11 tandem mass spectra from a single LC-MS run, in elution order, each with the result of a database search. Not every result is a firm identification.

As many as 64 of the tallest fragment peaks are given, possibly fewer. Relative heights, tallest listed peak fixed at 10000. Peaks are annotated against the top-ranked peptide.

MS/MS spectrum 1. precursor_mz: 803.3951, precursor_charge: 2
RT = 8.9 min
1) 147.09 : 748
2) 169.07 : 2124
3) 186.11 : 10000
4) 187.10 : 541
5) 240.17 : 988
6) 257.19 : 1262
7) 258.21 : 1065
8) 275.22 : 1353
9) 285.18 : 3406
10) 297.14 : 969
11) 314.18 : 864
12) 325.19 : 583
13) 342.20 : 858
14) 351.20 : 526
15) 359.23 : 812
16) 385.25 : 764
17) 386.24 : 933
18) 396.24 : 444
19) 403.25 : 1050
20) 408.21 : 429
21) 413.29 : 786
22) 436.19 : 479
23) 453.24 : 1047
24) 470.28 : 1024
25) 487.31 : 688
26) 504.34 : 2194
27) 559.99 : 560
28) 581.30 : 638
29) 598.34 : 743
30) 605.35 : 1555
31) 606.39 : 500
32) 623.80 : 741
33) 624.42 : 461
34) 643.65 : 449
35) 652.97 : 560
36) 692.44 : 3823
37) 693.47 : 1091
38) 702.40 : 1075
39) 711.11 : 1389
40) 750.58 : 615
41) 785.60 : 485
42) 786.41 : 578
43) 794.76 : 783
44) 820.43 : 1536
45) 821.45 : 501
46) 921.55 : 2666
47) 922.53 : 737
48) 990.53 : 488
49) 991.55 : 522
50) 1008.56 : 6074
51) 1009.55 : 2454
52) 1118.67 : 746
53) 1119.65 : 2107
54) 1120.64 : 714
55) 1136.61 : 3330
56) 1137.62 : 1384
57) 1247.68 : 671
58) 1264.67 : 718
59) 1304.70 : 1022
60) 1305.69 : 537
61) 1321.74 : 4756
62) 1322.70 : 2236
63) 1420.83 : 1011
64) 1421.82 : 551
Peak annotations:
147.09  y1+ +K
275.22  y2+ +Q
403.25  y3+ +Q
504.34  y4+ +T
605.35  y5+ +T
692.44  y6+ +S
820.43  y7+ +Q
921.55  y8+ +T
1008.56  y9+ +S
1136.61  y10+ +Q
1264.67  y11+ +Q
1321.74  y12+ +G
1420.83  y13+ +V
711.11  y13++
186.11  b2+ +GQ
285.18  b3+ +V
342.20  b4+ +G
470.28  b5+ +Q
598.34  b6+ +Q
786.41  b8+ +ST
385.25  y3-H2O+
386.24  y3-NH3+
487.31  y4-NH3+
990.53  y9-H2O+
991.55  y9-NH3+
1118.67  y10-H2O+
1119.65  y10-NH3+
1247.68  y11-NH3+
623.80  y11-H2O++
1304.70  y12-NH3+
169.07  b2-NH3+
325.19  b4-NH3+
453.24  b5-NH3+
581.30  b6-NH3+
314.18  a4+
257.19  a3+ or y2-H2O+
606.39  y5+ iso1
693.47  y6+ iso1
821.45  y7+ iso1
922.53  y8+ iso1
1009.55  y9+ iso1
1120.64  y10-NH3+ iso1
1137.62  y10+ iso1
1305.69  y12-NH3+ iso1
1322.70  y12+ iso1
1421.82  y13+ iso1
Likeliest peptide: GQVGQQSTQSTTQQK, probability 0.99
PTMs: none
Backbone bonds with an ion: 13 of 14
Peptide ends: one end was not made by the enzyme
Residues whose order the peaks leave open: G1-Q2

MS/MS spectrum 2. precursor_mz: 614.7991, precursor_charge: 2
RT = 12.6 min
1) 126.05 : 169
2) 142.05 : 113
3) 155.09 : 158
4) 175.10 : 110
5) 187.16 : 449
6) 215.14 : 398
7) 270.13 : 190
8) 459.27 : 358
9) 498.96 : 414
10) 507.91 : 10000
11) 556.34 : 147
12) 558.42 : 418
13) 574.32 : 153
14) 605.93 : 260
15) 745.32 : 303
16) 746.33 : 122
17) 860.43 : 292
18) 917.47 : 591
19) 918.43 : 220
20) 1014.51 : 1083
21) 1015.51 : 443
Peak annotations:
175.10  y1+ +R
459.27  y4+ +ANV
574.32  y5+ +D
745.32  y7+ +GN
860.43  y8+ +N(deam)
917.47  y9+ +G
1014.51  y10+ +P
507.91  y10++
558.42  y11++ +T
215.14  b2+ +LT
556.34  y5-H2O+
498.96  y10-H2O++
187.16  a2+
605.93  parent-H2O++
746.33  y7+ iso1
918.43  y9+ iso1
1015.51  y10+ iso1
Likeliest peptide: LTPGN(deam)GNDANVR, probability 0.70; LTPGNGN(deam)DANVR, probability 0.25
Too few site-determining ions to place the modification firmly.

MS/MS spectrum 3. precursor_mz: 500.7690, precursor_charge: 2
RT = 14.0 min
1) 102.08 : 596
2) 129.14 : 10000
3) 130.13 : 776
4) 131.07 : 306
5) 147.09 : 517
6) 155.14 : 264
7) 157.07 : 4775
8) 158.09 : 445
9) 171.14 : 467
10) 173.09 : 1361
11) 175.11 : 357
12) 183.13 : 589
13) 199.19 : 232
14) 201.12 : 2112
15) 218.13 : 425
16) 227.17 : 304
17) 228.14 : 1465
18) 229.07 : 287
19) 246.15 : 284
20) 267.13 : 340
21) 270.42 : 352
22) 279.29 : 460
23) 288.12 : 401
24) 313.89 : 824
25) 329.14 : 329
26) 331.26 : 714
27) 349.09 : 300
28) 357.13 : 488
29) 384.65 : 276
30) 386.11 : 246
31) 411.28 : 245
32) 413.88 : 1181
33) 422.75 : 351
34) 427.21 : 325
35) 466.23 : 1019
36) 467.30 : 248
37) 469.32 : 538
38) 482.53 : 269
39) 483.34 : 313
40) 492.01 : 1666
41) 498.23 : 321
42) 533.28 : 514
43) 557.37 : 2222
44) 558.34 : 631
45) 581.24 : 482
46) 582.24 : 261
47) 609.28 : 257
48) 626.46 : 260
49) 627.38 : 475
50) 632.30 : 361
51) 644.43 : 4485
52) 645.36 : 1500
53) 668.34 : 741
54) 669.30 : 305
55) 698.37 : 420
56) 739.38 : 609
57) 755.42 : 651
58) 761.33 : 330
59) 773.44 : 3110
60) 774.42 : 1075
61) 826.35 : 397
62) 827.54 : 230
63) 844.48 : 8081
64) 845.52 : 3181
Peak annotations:
147.09  y1+ +K
218.13  y2+ +A
331.26  y3+ +L
557.37  y5+ +PE
644.43  y6+ +S
773.44  y7+ +E
844.48  y8+ +A
157.07  b2+ +GV
228.14  b3+ +A
357.13  b4+ +E
201.12  y2-NH3+
626.46  y6-H2O+
627.38  y6-NH3+
313.89  y6-H2O++
413.88  y8-H2O++
129.14  a2+
329.14  a4+
492.01  parent-H2O++
558.34  y5+ iso1
645.36  y6+ iso1
774.42  y7+ iso1
845.52  y8+ iso1
Likeliest peptide: GVAESPELAK, probability 0.99
PTMs: none
Backbone bonds with an ion: 7 of 9
Peptide ends: one end was not made by the enzyme
Residues whose order the peaks leave open: G1-V2, P6-E7

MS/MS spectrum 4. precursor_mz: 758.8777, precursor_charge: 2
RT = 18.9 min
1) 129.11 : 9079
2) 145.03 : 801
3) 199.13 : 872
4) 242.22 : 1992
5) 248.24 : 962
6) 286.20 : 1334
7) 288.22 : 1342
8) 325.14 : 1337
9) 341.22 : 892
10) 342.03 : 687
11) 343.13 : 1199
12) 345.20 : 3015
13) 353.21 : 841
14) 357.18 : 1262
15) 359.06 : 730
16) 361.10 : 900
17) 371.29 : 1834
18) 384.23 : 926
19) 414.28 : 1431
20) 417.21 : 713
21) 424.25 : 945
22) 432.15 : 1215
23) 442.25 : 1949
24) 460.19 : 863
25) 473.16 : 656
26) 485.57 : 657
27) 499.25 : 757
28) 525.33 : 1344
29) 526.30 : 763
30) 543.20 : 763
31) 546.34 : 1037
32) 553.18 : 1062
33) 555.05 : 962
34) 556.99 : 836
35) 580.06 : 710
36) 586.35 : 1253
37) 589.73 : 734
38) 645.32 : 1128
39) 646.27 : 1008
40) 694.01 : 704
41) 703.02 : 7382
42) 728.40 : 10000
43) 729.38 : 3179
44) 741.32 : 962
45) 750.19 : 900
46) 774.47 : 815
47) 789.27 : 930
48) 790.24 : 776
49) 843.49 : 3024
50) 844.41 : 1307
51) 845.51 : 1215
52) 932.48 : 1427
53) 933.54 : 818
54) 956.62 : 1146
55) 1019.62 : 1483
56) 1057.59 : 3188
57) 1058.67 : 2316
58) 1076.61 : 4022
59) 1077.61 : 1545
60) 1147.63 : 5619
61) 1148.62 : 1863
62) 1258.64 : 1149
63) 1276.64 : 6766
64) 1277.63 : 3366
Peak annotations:
248.24  y2+ +TK
345.20  y3+ +P
473.16  y4+ +Q
728.40  y7+ +PGT
843.49  y8+ +D
956.62  y9+ +I
1057.59  y10+ +T
361.10  b4+
460.19  b5+ +V
789.27  b8+ +TID
129.11  y1-H2O+
199.13  b2-H2O+
343.13  b4-H2O+
442.25  b5-H2O+
543.20  b6-H2O+
432.15  a5+
750.19  parent-H2O++
729.38  y7+ iso1
844.41  y8+ iso1
1058.67  y10+ iso1
Likeliest peptide: TN(deam)GSVTIDPGTQPTK, probability 0.98
PTMs: deamidation on N2
Backbone bonds with an ion: 8 of 14
Residues whose order the peaks leave open: T1-S4, P9-T11, T14-K15

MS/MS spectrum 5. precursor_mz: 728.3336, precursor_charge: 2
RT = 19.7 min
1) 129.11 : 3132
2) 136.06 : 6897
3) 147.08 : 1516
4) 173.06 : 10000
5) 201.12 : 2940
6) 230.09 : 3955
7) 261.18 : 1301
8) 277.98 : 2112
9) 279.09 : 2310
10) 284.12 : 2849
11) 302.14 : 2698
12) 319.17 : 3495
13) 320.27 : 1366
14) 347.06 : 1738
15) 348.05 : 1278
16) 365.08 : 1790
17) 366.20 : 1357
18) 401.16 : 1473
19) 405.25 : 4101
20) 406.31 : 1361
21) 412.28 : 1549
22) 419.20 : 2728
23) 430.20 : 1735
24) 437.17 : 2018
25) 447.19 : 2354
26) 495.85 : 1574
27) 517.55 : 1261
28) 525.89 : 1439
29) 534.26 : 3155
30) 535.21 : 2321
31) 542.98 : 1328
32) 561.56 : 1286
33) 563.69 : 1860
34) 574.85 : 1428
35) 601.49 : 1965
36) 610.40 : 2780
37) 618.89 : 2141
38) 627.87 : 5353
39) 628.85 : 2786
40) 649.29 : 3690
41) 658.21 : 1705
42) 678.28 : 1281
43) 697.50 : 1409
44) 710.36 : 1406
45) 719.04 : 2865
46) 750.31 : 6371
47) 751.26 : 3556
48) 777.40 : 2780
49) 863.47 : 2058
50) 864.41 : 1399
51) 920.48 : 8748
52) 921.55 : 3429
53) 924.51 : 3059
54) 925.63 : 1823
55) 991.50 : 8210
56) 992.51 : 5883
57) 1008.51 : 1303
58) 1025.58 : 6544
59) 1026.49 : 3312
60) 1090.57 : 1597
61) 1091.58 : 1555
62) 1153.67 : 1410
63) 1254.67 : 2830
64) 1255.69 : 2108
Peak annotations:
147.08  y1+ +K
261.18  y2+ +N
405.25  y4+ +SG
534.26  y5+ +E
649.29  y6+ +D
750.31  y7+ +T
863.47  y8+ +I
920.48  y9+ +G
991.50  y10+ +A
1090.57  y11+ +V
279.09  b2+ +YN(deam)
129.11  y1-H2O+
447.19  b4-H2O+
437.17  a4+
406.31  y4+ iso1
751.26  y7+ iso1
864.41  y8+ iso1
921.55  y9+ iso1
992.51  y10+ iso1
Likeliest peptide: YN(deam)SVAGITDESGNK, probability 0.90; YNSVAGITDESGN(deam)K, probability 0.05
Too few site-determining ions to place the modification firmly.
PTMs: deamidation on N2
Backbone bonds with an ion: 11 of 13
Residues whose order the peaks leave open: Y1-N2, S11-G12

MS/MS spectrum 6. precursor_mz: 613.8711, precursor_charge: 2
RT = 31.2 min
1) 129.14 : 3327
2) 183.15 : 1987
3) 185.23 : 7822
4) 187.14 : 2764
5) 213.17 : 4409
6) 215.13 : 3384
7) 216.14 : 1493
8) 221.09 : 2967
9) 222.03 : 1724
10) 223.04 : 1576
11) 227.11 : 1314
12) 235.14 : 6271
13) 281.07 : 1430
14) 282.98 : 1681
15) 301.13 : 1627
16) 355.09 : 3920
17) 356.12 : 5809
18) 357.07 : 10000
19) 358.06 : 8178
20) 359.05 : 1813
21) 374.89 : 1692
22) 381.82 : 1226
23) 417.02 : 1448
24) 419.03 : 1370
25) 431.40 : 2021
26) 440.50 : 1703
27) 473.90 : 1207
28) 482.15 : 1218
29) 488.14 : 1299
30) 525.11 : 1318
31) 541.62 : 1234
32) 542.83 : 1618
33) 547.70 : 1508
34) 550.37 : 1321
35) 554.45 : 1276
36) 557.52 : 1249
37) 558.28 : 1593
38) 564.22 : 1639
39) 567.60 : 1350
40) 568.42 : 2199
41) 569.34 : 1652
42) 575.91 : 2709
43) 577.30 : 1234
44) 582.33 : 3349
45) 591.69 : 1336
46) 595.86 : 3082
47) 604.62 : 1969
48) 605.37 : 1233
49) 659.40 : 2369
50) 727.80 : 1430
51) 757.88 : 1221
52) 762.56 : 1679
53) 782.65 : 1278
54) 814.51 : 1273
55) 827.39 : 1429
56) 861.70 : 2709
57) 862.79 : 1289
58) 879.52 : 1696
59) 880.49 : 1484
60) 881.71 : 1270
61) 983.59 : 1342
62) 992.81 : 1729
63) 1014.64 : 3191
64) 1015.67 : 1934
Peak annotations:
235.14  y2+ +TD
659.40  y6+
1014.64  y9+ +VKQ
213.17  b2+ +VI
568.42  b5+ +VKQ
879.52  b8+ +PLT
992.81  b9+ +L
550.37  b5-H2O+
185.23  a2+
440.50  b4+ or b8++
1015.67  y9+ iso1
Likeliest peptide: VIVKQPLTLTD, probability 0.99
PTMs: none
Backbone bonds with an ion: 4 of 10
Peptide ends: one end was not made by the enzyme
Residues whose order the peaks leave open: V1-I2, V3-Q5, P6-T8, T10-D11

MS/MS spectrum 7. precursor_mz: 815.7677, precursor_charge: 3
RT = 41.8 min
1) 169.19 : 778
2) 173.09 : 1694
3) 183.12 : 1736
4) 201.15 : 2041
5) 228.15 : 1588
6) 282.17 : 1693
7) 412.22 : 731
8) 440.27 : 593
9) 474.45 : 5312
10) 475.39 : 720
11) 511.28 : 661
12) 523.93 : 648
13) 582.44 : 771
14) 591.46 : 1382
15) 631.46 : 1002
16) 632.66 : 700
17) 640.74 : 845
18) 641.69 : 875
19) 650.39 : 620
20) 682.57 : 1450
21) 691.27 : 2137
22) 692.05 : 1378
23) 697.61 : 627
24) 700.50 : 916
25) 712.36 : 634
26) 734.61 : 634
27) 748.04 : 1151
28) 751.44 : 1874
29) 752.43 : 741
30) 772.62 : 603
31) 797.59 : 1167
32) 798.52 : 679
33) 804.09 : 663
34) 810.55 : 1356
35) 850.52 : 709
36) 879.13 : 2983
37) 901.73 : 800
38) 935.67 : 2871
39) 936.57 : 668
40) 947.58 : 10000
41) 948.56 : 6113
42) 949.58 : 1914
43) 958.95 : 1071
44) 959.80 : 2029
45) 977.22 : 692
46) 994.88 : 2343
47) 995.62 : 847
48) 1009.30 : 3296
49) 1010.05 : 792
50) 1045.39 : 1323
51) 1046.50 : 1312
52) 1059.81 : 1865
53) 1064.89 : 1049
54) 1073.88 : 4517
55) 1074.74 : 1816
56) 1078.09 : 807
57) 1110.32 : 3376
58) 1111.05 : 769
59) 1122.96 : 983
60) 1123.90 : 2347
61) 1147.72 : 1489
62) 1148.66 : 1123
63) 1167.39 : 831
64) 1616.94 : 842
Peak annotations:
650.39  y6+
751.44  y7+ +T
850.52  y8+ +V
947.58  y9+ +P
474.45  y9++
523.93  y10++ +V
1147.72  y11+ +T
1616.94  y16+
582.44  y17+++ +K
901.73  y18++ +G
958.95  y19++ +N(deam)
994.88  y20++ +A
1045.39  y21++ +T
1073.88  y22++ +G
1122.96  y23++ +V
201.15  b2+ +VT
700.50  b15++
183.12  b2-H2O+
282.17  b3-H2O+
440.27  b5-H2O+
511.28  b6-H2O+
591.46  b13-H2O++
173.09  a2+
691.27  y21-H2O+++ or b15-H2O++
1064.89  b22++ or y22-H2O++
752.43  y7+ iso1
948.56  y9+ iso1
1148.66  y11+ iso1
Likeliest peptide: VTVGTAN(deam)GKPGDTVTVPVTFADVAK, probability 0.90
PTMs: deamidation on N7
Backbone bonds with an ion: 14 of 24
Residues whose order the peaks leave open: V1-T2, P10-V14, F20-K25

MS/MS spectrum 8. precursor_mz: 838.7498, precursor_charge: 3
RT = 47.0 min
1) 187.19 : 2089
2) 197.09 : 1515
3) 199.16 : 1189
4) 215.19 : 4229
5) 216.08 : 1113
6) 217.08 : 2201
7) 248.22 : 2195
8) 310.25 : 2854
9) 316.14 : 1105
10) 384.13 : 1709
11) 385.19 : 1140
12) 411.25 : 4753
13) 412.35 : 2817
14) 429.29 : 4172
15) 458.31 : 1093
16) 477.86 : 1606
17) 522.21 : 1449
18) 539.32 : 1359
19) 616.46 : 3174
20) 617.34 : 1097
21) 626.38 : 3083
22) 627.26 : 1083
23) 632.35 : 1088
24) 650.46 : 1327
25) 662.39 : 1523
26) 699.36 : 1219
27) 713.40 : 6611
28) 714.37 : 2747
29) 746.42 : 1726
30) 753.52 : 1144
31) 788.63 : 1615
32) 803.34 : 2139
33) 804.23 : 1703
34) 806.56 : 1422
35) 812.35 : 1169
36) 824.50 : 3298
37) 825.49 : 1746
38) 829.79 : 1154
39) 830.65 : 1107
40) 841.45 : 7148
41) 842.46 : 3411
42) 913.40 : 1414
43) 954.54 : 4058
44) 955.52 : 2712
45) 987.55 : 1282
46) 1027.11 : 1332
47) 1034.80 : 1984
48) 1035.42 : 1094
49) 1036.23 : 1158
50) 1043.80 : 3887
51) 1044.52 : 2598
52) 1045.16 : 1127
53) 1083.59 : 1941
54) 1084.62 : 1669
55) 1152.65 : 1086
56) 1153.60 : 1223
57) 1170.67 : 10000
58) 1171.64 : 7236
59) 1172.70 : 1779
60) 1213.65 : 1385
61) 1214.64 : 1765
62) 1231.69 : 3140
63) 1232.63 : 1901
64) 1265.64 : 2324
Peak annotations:
248.22  y2+ +TK
411.25  y3+ +Y
539.32  y4+ +Q
626.38  y5+ +S
713.40  y6+ +S
841.45  y7+ +Q
954.54  y8+ +L
477.86  y8++
1083.59  y9+ +E
1170.67  y10+ +S
215.19  b2+ +IT
429.29  b4+ +LT
812.35  b8+
913.40  b9+ +T
1231.69  b12+ +FNG
616.46  b12++
1152.65  y10-H2O+
1153.60  y10-NH3+
1265.64  y11-H2O+
310.25  b3-H2O+
1213.65  b12-H2O+
1214.64  b12-NH3+
187.19  a2+
1043.80  y19++ or b20-H2O++
627.26  y5+ iso1
714.37  y6+ iso1
842.46  y7+ iso1
955.52  y8+ iso1
1084.62  y9+ iso1
1171.64  y10+ iso1
1232.63  b12+ iso1
Likeliest peptide: ITLTPN(deam)GNTFNGISELQSSQYTK, probability 0.75; ITLTPNGN(deam)TFNGISELQSSQYTK, probability 0.15
Too few site-determining ions to place the modification firmly.

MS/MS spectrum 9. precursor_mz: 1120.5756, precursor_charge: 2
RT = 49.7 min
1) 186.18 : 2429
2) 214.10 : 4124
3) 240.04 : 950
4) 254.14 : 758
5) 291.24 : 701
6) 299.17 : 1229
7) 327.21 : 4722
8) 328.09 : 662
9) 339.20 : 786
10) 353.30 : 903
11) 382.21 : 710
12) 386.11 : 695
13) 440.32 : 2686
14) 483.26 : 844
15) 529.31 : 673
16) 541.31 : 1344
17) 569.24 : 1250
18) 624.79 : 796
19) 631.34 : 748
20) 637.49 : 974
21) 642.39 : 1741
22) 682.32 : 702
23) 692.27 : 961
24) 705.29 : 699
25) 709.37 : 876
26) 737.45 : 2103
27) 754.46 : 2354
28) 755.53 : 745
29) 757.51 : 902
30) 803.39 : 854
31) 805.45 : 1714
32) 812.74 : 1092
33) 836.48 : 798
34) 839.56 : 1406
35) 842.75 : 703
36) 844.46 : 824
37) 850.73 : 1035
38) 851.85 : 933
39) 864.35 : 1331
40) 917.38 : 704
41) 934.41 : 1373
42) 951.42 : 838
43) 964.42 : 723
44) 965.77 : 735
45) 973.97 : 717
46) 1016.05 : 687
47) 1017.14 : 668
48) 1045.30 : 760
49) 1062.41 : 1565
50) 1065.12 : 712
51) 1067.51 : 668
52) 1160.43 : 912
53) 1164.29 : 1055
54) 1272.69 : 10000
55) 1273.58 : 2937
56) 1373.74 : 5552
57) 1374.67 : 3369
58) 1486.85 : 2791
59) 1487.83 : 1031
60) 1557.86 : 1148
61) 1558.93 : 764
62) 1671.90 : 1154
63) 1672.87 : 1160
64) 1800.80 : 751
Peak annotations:
291.24  y3+ +SGK
642.39  y6+ +SYT
805.45  y7+ +Y
934.41  y8+ +Q(deam)
1062.41  y9+ +Q
1272.69  y11+ +PI
1373.74  y12+ +T
1486.85  y13+ +I
1557.86  y14+ +A
1671.90  y15+ +N
836.48  y15++
1800.80  y16+ +E
214.10  b2+ +NV
327.21  b3+ +L
440.32  b4+ +L
569.24  b5+ +E
754.46  b7+ +NA
917.38  y8-NH3+
737.45  b7-NH3+
299.17  a3+
541.31  a5+
839.56  a8+
186.18  a2+ or y2-H2O+
755.53  b7+ iso1
1273.58  y11+ iso1
1374.67  y12+ iso1
1487.83  y13+ iso1
1558.93  y14+ iso1
1672.87  y15+ iso1
Likeliest peptide: NVLLENAITPIQQ(deam)YSYTSGK, probability 0.98
PTMs: deamidation on Q13
Backbone bonds with an ion: 13 of 19
Residues whose order the peaks leave open: N1-V2, P10-I11, S15-T17, S18-K20

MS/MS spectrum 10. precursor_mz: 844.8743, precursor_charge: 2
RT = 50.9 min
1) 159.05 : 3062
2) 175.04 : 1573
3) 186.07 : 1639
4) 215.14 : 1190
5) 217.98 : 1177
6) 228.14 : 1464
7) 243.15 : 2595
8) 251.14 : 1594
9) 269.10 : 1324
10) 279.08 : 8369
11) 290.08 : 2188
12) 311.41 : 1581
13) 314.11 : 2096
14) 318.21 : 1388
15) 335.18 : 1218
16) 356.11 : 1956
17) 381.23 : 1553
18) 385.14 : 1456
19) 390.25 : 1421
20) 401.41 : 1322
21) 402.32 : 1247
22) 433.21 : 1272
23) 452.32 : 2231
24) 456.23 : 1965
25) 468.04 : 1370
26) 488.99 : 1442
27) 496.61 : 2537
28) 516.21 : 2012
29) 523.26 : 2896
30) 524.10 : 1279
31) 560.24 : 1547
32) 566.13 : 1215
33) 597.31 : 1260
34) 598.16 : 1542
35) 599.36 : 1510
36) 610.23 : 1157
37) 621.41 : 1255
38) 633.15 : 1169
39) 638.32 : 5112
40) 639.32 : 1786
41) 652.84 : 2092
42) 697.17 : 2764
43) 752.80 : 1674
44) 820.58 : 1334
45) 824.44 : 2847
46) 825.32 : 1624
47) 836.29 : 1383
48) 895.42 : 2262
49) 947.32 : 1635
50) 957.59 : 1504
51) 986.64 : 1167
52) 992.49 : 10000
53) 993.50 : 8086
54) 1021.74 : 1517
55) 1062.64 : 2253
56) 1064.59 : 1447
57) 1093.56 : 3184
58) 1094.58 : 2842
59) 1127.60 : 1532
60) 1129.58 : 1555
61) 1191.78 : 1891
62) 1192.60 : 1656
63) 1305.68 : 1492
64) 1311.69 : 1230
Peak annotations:
452.32  y4+
523.26  y5+ +A
638.32  y6+ +N(deam)
824.44  y7+ +W
895.42  y8+ +A
992.49  y9+ +P
1093.56  y10+ +T
279.08  b2+ +YD
697.17  b5+ +MWT
251.14  a2+
159.05  immonium W
524.10  y5+ iso1
639.32  y6+ iso1
825.32  y7+ iso1
993.50  y9+ iso1
Likeliest peptide: YDMWTPAWN(deam)ASFAK, probability 0.98
PTMs: deamidation on N9
Backbone bonds with an ion: 8 of 13
Residues whose order the peaks leave open: Y1-D2, M3-W4, S11-K14

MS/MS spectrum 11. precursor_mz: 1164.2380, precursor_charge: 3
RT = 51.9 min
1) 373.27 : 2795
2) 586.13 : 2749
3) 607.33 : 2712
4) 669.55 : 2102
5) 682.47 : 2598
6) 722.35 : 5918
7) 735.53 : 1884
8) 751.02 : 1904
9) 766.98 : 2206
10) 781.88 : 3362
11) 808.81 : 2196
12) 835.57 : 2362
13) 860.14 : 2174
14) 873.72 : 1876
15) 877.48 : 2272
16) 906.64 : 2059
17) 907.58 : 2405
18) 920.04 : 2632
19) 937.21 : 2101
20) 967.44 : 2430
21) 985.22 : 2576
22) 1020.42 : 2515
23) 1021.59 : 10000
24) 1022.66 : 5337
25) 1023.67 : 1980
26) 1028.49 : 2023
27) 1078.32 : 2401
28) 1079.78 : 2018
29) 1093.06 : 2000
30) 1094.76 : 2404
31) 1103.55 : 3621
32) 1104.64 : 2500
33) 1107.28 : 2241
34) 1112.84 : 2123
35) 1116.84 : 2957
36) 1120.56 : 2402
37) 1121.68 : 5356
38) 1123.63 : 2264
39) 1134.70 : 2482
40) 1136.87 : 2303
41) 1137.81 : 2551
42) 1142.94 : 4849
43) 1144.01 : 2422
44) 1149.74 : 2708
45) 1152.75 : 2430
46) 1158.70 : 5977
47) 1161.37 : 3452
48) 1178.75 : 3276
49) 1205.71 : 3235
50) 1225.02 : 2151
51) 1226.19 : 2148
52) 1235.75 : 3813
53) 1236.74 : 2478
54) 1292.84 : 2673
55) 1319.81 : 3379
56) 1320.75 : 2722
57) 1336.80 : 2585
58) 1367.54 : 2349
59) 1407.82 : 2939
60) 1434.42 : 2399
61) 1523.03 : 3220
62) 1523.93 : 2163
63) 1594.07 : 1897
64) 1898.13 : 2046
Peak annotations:
373.27  y3+ +LLK
607.33  y5+ +YA
722.35  y6+ +D
835.57  y7+ +I
906.64  y8+ +A
1021.59  y9+ +D
1134.70  y10+ +I
1205.71  y11+ +A
1319.81  y12+ +N
907.58  b8+
1121.68  b10+ +TI
1235.75  b11+ +N
1336.80  b12+ +T
1407.82  b13+ +A
1028.49  b19++
1142.94  b21++ +DN
1178.75  b22++ +A
1292.84  b24++ +ID
985.22  y18++ or b18++
1022.66  y9+ iso1
1236.74  b11+ iso1
1320.75  y12+ iso1
Likeliest peptide: KYLLNSSTTINTANADM(ox)NSDNAIDAIDYALLK as its M+1 isotope, probability 0.80

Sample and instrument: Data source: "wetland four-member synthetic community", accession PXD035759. The sample: organism: Ruminiclostridium cellulolyticum + Desulfovibrio vulgaris + Methanospirillum hungatei + Methanosaeta concilii; strain: H10 + Hildenborough + JF-1 + GP6; material: cells (quad-culture cell pellet); medium: modified VM medium with 10 g/L cellulose. The protein sample was treated with trypsin for digestion. Acquired on LTQ Orbitrap Elite with HCD. The fragment scans are low resolution (about ±0.5 m/z).